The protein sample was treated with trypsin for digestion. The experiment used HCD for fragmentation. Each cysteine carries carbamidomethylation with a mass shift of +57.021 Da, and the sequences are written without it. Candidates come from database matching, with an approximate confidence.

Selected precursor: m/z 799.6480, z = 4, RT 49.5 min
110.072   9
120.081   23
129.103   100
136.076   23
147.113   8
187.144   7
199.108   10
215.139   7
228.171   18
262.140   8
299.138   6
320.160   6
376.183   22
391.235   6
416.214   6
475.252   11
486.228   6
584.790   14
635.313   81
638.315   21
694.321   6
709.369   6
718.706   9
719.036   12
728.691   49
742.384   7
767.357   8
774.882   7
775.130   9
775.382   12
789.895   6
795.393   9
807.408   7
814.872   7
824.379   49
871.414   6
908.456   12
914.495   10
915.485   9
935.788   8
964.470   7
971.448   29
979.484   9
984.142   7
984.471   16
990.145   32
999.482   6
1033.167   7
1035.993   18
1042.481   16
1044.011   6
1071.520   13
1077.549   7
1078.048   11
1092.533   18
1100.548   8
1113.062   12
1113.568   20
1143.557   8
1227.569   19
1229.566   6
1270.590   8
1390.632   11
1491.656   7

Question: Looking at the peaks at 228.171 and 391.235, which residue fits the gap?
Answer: Subtraction gives 163.064, which matches the residue mass of tyrosine (Y) (163.063).

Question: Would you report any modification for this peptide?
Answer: None to report.

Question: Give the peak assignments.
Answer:
  110.072 H immonium
  120.081 F immonium
  129.103 y1-H2O
  136.076 Y immonium
  147.113 y1
  228.171 b2
  262.140 y2
  376.183 y3
  391.235 b3
  475.252 y4
  486.228 y8 2+
  638.315 y5
  718.706 b18 3+
  719.036 b18 3+ 13C
  742.384 b19 3+
  767.357 y6
  774.882 y26 4+
  775.130 y26 4+ 13C
  775.382 y26 4+ 13C2
  795.393 p-NH3 4+
  814.872 y14 2+
  824.379 y7
  871.414 y15 2+
  935.788 y24 3+
  971.448 y8
  979.484 b8-H2O
  990.145 y25 3+
  1035.993 y18 2+
  1042.481 y9
  1077.549 b18 2+
  1078.048 b18 2+ 13C
  1113.062 b19 2+
  1113.568 b19 2+ 13C
  1143.557 y20 2+
  1227.569 y11
  1390.632 y12

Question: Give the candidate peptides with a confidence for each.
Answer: VKYYNELSKSIEIHTYGQAFGEYVNDK
ID confidence: 0.99